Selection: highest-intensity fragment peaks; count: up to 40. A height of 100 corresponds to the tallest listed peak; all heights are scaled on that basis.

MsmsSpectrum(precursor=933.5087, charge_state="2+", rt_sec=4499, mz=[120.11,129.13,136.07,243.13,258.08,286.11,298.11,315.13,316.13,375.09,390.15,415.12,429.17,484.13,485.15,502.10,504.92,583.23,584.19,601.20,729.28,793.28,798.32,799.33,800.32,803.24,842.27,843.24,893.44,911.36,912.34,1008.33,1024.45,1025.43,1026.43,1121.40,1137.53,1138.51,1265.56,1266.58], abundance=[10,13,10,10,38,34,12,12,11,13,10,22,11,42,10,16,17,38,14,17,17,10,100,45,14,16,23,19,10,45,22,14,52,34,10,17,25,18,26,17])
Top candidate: [Carbamidomethyl]-DIESVQIIIPQNQVGR
Estimated confidence: 0.50
Competing matches: D[Carbamidomethyl]IESVQIIIPQNQVGR - 0.25
The site of the modification is ambiguous.
Neutral mass: 1865.003 Da
Peak identities under the best match:
258.08  a_2
286.11  b_2
415.12  b_3
484.13  b_4-H2O
485.15  b_4-H2O M+1
502.10  b_4
583.23  b_5-H2O
584.19  b_5-H2O M+1
601.20  b_5
729.28  b_6
798.32  y_7
799.33  y_7 M+1
842.27  b_7
893.44  y_8-H2O
911.36  y_8
912.34  y_8 M+1
1024.45  y_9
1025.43  y_9 M+1
1137.53  y_10
1138.51  y_10 M+1
1265.56  y_11
1266.58  y_11 M+1

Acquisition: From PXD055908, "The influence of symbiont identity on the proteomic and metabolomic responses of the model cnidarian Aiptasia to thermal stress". Sample source (organism): Exaiptasia diaphana. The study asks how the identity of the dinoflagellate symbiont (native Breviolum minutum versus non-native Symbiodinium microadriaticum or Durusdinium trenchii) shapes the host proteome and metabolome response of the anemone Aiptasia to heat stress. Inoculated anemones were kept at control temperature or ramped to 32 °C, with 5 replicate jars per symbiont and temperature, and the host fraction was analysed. Sample details: material: host tissue fraction (symbionts removed). The proteins underwent trypsin digestion. These are HCD spectra acquired on Orbitrap Fusion Lumos. Fragment tolerance: 0.5 m/z.